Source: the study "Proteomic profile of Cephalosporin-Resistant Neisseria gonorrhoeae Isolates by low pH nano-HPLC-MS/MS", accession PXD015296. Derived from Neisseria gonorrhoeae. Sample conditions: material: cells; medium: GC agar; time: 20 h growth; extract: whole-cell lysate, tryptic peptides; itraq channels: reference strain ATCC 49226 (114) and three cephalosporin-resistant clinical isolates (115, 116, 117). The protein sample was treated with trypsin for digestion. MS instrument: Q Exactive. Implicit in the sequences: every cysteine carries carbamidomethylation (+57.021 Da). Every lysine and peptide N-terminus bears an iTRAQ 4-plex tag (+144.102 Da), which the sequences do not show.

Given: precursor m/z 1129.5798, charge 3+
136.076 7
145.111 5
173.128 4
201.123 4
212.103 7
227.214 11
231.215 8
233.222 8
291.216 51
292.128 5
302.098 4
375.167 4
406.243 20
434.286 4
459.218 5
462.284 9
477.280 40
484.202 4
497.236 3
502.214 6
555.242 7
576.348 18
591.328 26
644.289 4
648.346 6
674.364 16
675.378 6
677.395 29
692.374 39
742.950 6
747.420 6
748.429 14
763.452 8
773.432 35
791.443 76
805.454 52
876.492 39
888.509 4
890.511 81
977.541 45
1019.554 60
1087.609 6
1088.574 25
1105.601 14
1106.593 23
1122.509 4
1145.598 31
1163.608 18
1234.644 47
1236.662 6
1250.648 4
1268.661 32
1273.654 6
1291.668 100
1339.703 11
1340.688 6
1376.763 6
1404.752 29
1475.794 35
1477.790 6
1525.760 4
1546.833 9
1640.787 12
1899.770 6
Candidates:
* LGFETVVESGAGLAASLDDAAYQTAGATVADK | 0.99
PTMs: only the fixed ones
Calculated monoisotopic mass: 3385.7133 Da
Mass error: +1.3 ppm
Matched intensity: 89%
Residues whose order the peaks leave open: L1-F3, S16-L17, D19-A20
Peak labels:
136.076 → immonium Y
145.111 → whole tag
173.128 → int(TV-CO)
201.123 → int(TV)
291.216 → y1
292.128 → int(YQ)
302.098 → int(DDA)
406.243 → y2
434.286 → a3
462.284 → b3
477.280 → y3
576.348 → y4
591.328 → b4
674.364 → b5-H2O
677.395 → y5
692.374 → b5
748.429 → y6
763.452 → a6
773.432 → b6-H2O
791.443 → b6
805.454 → y7
876.492 → y8
890.511 → b7
977.541 → y9
1019.554 → b8
1088.574 → b9-H2O
1105.601 → y10
1106.593 → b9
1145.598 → b10-H2O
1163.608 → b10
1234.644 → b11
1250.648 → y11-H2O
1268.661 → y11
1273.654 → b12-H2O
1291.668 → b12
1339.703 → y12
1376.763 → a13
1404.752 → b13
1475.794 → b14
1525.760 → y14
1546.833 → b15
1640.787 → y15